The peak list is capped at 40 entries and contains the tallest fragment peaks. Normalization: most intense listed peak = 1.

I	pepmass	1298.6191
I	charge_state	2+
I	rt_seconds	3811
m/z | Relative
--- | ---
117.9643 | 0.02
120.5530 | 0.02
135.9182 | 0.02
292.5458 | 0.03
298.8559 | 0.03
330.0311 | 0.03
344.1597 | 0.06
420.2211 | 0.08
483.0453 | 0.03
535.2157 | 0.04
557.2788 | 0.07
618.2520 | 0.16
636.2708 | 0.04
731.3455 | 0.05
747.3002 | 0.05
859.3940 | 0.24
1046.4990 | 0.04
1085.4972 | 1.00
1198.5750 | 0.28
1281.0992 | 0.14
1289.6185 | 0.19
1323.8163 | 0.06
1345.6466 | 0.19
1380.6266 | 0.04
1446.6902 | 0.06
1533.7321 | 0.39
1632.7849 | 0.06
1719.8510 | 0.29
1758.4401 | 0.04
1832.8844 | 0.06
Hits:
1) EYQNTQLSVSTFLPEQSSHGTSR: 0.99
PTMs: none | Explained intensity: 87% | Protein's organism: Homo sapiens
Fragment matches: 420.2211 = y4, 535.2157 = b4, 557.2788 = y5, 618.2520 = b5-18, 636.2708 = b5, 731.3455 = y7, 747.3002 = b6-17, 859.3940 = y8, 1046.4990 = b9-17, 1085.4972 = y10, 1198.5750 = y11, 1289.6185 = p-18^2+, 1345.6466 = y12, 1380.6266 = b12-18, 1446.6902 = y13, 1533.7321 = y14, 1632.7849 = y15, 1719.8510 = y16, 1832.8844 = y17

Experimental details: Taxon: Homo sapiens. Digest: trypsin. Fragmentation | HCD.